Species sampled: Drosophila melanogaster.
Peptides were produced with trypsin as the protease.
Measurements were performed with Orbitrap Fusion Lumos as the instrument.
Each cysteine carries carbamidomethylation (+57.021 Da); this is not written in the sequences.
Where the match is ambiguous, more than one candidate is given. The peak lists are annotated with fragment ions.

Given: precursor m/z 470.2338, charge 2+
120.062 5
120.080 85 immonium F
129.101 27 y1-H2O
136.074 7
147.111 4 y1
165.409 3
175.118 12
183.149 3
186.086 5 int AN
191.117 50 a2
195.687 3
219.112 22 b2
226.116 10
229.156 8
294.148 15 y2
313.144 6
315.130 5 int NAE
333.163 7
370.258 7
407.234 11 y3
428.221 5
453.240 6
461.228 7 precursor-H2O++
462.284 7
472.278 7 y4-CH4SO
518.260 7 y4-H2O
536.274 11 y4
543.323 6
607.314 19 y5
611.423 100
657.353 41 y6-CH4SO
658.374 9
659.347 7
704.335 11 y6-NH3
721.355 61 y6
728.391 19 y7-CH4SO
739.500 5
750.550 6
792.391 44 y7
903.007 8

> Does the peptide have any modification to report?
Yes. Modification list: oxidation on M7.

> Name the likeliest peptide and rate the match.
1. FANAELM(+15.99)K: 0.99

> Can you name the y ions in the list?
y1, y2, y3, y4, y5, y6 and y7.

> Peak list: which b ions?
b2.

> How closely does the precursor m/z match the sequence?
m/z calculated: 470.2339. Resulting error: -0.1 ppm.